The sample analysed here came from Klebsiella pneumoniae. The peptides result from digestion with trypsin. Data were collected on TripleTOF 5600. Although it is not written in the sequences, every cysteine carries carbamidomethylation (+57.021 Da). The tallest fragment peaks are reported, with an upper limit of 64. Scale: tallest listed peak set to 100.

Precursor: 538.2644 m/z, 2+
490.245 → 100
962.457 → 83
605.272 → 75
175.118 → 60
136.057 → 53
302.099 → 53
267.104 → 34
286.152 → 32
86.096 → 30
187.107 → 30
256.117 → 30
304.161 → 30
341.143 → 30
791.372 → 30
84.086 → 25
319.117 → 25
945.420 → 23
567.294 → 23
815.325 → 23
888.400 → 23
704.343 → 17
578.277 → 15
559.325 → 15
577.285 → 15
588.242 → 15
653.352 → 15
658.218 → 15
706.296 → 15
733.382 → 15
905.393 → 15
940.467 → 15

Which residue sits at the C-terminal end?
Arginine (R).

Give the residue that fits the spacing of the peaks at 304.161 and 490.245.
The difference is 186.084, which corresponds to tryptophan (W), residue mass 186.079.

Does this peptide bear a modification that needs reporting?
None.

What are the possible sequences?
LGNSVDWER - 99%

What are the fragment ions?
490.245 (y3) | 962.457 (y8) | 605.272 (y4) | 175.118 (y1) | 286.152 (y2-H2O) | 86.096 (imm. L/I) | 304.161 (y2) | 791.372 (y6) | 945.420 (y8-NH3) | 888.400 (y7-NH3) | 704.343 (y5) | 588.242 (y4-NH3)

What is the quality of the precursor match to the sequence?
Taking 538.2620 as the calculated m/z, the error equals +4.5 ppm.

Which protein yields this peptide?
Valine--tRNA ligase (valS, A0A377WC19), residues 132 to 140; number of other genes with the same peptide: 5.